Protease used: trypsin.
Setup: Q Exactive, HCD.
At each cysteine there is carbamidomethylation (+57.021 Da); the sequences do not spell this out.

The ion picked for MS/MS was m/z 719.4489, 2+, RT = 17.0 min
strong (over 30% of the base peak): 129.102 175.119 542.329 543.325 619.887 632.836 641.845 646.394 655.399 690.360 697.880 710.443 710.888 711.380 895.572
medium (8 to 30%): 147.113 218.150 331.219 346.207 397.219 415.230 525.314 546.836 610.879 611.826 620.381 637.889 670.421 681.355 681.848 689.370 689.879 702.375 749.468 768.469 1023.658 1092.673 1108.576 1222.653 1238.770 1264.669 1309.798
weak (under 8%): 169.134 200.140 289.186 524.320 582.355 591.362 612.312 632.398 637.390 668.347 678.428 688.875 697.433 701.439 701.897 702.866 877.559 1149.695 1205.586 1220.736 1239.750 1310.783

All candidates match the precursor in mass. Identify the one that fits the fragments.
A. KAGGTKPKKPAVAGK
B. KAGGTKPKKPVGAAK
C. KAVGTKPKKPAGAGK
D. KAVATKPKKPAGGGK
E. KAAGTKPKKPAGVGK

Candidate B. Looking at matched b and y ions, we get 15 for A, 22 for B, 7 for C, 7 for D and 7 for E.

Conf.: 0.99
Ion assignments:
147.113  y1 +K
218.150  y2 +A
289.186  y3 +A
346.207  y4 +G
542.329  y6 +PV
670.421  y7 +K
895.572  y9 +PK
1023.658  y10 +K
591.362  y12^2 +GT
1238.770  y13 +G
619.887  y13^2
1309.798  y14 +A
655.399  y14^2
200.140  b2 +KA
415.230  b5 +GGT
543.325  b6 +K
768.469  b8 +PK
1092.673  b11 +KPV
1149.695  b12 +G
1220.736  b13 +A
610.879  b13^2
646.394  b14^2 +A
129.102  y1-18
397.219  b5-18
525.314  b6-18
637.390  b14-18^2
637.889  b14-17^2
710.443  precursor-18^2